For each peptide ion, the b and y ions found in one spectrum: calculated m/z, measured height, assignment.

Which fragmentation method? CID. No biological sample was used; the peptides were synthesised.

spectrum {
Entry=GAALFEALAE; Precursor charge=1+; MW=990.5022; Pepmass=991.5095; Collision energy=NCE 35
[532.261,2] <y5> / [589.298,4] <b6> / [660.335,18] <b7>
[679.330,6] <y6> / [773.419,72] <b8> / [792.414,4] <y7>
[844.456,100] <b9> / [863.451,3] <y8> / [934.488,2] <y9>
}

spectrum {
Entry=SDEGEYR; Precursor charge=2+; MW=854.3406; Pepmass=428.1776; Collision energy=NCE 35
[175.119,24] <y1> / [203.066,51] <b2> / [327.148,8] <y5(2+)>
[332.109,29] <b3> / [338.182,29] <y2> / [384.662,6] <y6(2+)>
[389.130,4] <b4> / [467.225,10] <y3> / [518.173,8] <b5>
[524.246,70] <y4> / [653.289,100] <y5> / [681.236,4] <b6>
[768.316,3] <y6>
}

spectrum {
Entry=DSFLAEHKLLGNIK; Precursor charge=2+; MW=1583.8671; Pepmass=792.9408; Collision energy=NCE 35
[260.197,4] <y2> / [350.135,14] <b3> / [374.240,8] <y3>
[400.682,2] <b7(2+)> / [431.261,28] <y4> / [461.795,6] <y8(2+)>
[463.219,10] <b4> / [464.730,2] <b8(2+)> / [521.272,3] <b9(2+)>
[526.317,3] <y9(2+)> / [534.256,10] <b5> / [544.345,30] <y5>
[561.835,17] <y10(2+)> / [577.814,7] <b10(2+)> / [606.325,3] <b11(2+)>
[618.377,22] <y11(2+)> / [657.429,45] <y6> / [663.298,26] <b6>
[691.911,39] <y12(2+)> / [719.888,45] <b13(2+)> / [735.427,100] <y13(2+)>
[785.524,21] <y7> / [800.357,12] <b7> / [922.583,75] <y8>
[928.452,28] <b8> / [1041.536,23] <b9> / [1051.626,56] <y9>
[1122.663,56] <y10> / [1154.620,42] <b10> / [1211.642,16] <b11>
[1235.747,12] <y11> / [1325.685,12] <b12> / [1382.815,1] <y12>
[1438.769,8] <b13>
}

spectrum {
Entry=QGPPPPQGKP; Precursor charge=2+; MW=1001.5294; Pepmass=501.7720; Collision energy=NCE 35
[186.087,2] <b2> / [244.166,19] <y2> / [283.140,6] <b3>
[312.179,5] <y6(2+)> / [360.706,8] <y7(2+)> / [380.193,3] <b4>
[409.232,100] <y8(2+)> / [429.246,11] <y4> / [437.743,6] <y9(2+)>
[444.240,2] <b9(2+)> / [477.246,2] <b5> / [526.298,14] <y5>
[574.298,6] <b6> / [623.351,28] <y6> / [720.404,19] <y7>
[759.378,7] <b8> / [817.457,5] <y8> / [874.478,1] <y9>
}